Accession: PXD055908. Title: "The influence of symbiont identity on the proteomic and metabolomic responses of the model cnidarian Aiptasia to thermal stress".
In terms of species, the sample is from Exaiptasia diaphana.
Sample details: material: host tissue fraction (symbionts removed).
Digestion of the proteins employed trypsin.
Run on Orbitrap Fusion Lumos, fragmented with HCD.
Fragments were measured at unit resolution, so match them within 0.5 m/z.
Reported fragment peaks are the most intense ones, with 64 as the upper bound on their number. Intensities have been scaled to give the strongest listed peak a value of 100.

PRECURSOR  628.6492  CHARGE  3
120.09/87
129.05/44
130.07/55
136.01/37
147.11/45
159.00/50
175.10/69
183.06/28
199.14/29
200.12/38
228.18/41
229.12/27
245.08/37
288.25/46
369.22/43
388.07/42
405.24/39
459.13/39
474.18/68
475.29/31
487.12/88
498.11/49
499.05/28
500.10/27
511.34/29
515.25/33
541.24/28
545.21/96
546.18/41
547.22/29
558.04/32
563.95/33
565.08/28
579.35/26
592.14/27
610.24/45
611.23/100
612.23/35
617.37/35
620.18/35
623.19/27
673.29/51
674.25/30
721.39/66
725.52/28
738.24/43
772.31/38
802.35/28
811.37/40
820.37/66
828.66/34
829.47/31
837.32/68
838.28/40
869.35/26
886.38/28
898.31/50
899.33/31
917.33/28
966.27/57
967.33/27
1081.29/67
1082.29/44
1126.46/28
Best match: LNNTWEDLSSLLEH(+57.02)R
ID confidence: good, 90%
Matched intensity: 29%
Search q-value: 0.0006
Taxon: Exaiptasia diaphana
Residues the ladder does not order: W5-E6, D7-L8, S10-L11
Ion assignments:
120.09/87 unknown
129.05/44 unknown
130.07/55 unknown
136.01/37 unknown
147.11/45 unknown
159.00/50 imm. W
175.10/69 y1
183.06/28 unknown
199.14/29 unknown
200.12/38 a2
228.18/41 b2
229.12/27 unknown
245.08/37 unknown
288.25/46 unknown
369.22/43 y2
388.07/42 unknown
405.24/39 unknown
459.13/39 unknown
474.18/68 unknown
475.29/31 unknown
487.12/88 unknown
498.11/49 y3
499.05/28 unknown
500.10/27 unknown
511.34/29 unknown
515.25/33 unknown
541.24/28 unknown
545.21/96 unknown
546.18/41 unknown
547.22/29 unknown
558.04/32 unknown
563.95/33 y9++
565.08/28 unknown
579.35/26 unknown
592.14/27 unknown
610.24/45 unknown
611.23/100 y4
612.23/35 y4 isotope
617.37/35 unknown
620.18/35 unknown
623.19/27 unknown
673.29/51 unknown
674.25/30 unknown
721.39/66 y11++
725.52/28 unknown
738.24/43 unknown
772.31/38 y12++
802.35/28 unknown
811.37/40 y6
820.37/66 unknown
828.66/34 y13++
829.47/31 unknown
837.32/68 unknown
838.28/40 unknown
869.35/26 unknown
886.38/28 y14++
898.31/50 y7
899.33/31 y7 isotope
917.33/28 unknown
966.27/57 unknown
967.33/27 unknown
1081.29/67 unknown
1082.29/44 unknown
1126.46/28 y9